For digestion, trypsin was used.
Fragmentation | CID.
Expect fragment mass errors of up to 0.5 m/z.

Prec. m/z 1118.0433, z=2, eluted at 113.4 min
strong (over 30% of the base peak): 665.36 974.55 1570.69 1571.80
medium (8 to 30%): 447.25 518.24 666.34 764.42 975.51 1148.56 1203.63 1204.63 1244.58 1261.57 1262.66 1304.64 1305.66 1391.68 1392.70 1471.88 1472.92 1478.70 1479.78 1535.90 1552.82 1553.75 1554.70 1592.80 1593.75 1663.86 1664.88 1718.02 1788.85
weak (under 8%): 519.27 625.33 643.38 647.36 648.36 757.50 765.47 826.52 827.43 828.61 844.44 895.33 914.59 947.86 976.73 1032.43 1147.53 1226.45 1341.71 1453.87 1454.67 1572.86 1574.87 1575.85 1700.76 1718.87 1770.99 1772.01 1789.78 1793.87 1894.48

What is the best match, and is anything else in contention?
VLETEANSSTDNPLVFADANK [very high, 99%]

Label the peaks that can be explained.
447.25 is y4, 518.24 is y5, 665.36 is y6, 764.42 is y7, 974.55 is y9, 1203.63 is y11, 1304.64 is y12, 1391.68 is y13, 1478.70 is y14, 1592.80 is y15, 1663.86 is y16, 643.38 is b6, 757.50 is b7, 844.44 is b8, 1032.43 is b10, 1147.53 is b11, 1261.57 is b12, 1570.69 is b15, 1788.85 is b17, 647.36 is y6-H2O, 1574.87 is y15-H2O, 1575.85 is y15-NH3, 625.33 is b6-H2O, 826.52 is b8-H2O, 827.43 is b8-NH3, 1244.58 is b12-NH3, 1341.71 is b13-NH3, 1454.67 is b14-NH3, 1552.82 is b15-H2O, 1553.75 is b15-NH3, 1700.76 is b16-NH3, 1770.99 is b17-H2O, 519.27 is y5 iso1, 666.34 is y6 iso1, 765.47 is y7 iso1, 828.61 is b8-NH3 iso1, 975.51 is y9 iso1, 1204.63 is y11 iso1, 1262.66 is b12 iso1, 1305.66 is y12 iso1, 1392.70 is y13 iso1, 1479.78 is y14 iso1, 1554.70 is b15-NH3 iso1, 1571.80 is b15 iso1, 1593.75 is y15 iso1, 1664.88 is y16 iso1, 1789.78 is b17 iso1

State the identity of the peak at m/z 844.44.
The annotation at m/z 844.44 is b8, which stands for the first 8 residues (VLETEANS), charge 1+.

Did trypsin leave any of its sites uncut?
Missed sites: 0.

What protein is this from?
Histidine ammonia-lyase (B9G79_05545, A0A1Z3N6K1, Bdellovibrio bacteriovorus), residues 303 to 323.

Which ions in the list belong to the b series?
b6, b7, b8, b10, b11, b12, b15 and b17.